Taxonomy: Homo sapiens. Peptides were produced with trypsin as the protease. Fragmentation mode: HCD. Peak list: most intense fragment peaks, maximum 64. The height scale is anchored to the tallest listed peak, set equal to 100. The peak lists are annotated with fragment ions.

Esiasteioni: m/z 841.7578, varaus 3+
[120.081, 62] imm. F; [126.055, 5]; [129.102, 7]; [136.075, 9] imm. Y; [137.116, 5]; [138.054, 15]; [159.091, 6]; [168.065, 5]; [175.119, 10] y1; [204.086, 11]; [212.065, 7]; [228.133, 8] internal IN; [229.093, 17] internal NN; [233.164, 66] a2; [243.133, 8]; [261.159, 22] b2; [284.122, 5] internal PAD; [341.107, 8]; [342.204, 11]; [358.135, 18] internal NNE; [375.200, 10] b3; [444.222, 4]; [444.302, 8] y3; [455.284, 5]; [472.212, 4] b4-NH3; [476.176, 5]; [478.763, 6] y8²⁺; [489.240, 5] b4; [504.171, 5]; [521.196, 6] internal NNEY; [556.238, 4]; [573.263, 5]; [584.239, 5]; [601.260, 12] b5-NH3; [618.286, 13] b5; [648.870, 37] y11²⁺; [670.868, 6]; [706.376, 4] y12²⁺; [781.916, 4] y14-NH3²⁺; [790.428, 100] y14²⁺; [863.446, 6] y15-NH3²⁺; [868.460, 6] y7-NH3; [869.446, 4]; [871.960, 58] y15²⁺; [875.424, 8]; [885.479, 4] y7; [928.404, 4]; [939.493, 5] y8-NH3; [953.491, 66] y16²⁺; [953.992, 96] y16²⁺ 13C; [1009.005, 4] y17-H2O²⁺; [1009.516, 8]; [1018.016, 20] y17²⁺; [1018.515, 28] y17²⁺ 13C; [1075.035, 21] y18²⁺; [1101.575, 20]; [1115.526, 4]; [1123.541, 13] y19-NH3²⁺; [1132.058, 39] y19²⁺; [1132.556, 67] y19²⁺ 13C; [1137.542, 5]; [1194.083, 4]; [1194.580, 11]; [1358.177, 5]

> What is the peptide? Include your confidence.
FINNEYYPADLQVAPTQDLRR, 99%

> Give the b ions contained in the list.
b2, b3, b4 and b5.

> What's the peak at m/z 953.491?
It is y16²⁺ at m/z 953.491: the last 16 residues (YYPADLQVAPTQDLRR), charge 2+.

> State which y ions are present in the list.
y1, y3, y7, y8, y11, y12, y14, y15, y16, y17, y18 and y19.

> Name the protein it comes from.
Small subunit processome component 20 homolog (UTP20, O75691), residues 849 to 869.